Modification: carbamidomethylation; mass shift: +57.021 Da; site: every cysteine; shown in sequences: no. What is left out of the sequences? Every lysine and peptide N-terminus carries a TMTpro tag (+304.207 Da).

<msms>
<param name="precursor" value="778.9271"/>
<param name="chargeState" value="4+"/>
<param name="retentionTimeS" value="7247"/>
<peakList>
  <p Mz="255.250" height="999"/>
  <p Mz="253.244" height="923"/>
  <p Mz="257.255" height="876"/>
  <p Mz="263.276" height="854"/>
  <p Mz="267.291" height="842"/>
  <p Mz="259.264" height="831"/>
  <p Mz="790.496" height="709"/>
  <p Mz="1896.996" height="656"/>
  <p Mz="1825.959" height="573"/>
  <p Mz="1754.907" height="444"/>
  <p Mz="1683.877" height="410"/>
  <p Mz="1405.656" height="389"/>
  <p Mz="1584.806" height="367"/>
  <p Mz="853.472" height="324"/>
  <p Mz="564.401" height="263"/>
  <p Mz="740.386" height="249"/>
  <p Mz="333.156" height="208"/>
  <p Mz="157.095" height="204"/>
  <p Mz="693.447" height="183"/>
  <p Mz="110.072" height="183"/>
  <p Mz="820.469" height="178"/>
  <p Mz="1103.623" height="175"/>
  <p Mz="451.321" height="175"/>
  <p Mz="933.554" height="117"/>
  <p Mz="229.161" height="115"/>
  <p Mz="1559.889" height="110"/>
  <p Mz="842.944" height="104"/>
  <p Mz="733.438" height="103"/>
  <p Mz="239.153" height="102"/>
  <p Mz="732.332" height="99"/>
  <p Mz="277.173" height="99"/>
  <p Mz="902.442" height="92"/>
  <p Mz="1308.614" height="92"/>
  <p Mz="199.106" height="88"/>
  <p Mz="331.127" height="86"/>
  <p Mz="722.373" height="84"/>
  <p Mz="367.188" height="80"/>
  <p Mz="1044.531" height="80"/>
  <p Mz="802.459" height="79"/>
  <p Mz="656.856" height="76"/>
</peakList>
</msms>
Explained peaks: {"110.072": "H immonium", "451.321": "y1", "564.401": "y2", "656.856": "b9 2+", "693.447": "y3", "722.373": "b4-H2O", "740.386": "b4", "790.496": "y4", "853.472": "b5", "1103.623": "y7", "1584.806": "b12", "1683.877": "b13", "1754.907": "b14", "1825.959": "b15", "1896.996": "b16"}
Candidate: FSNSIPQPHTGNVAAAIPSEPELK, 0.99
Mods: only the fixed ones
Calculated mass: 3111.6850 Da
Error: -1.8 ppm
Matched intensity: 39%
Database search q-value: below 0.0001
Species: Cricetulus griseus
Precursor neutral mass: 3111.679 Da
Stretches of unproven order: F1-S4, P6-H9, T10-N12, P18-E20

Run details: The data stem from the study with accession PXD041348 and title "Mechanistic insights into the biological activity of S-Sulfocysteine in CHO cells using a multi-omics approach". Organism of origin: Cricetulus griseus. The sample: run type: fraction series; strain: CHO-K1 GS; material: cells; extract: tryptic peptides, high pH reversed-phase fraction; fraction: fraction 3. Proteolysis: trypsin. The peptides were measured on timsTOF Pro.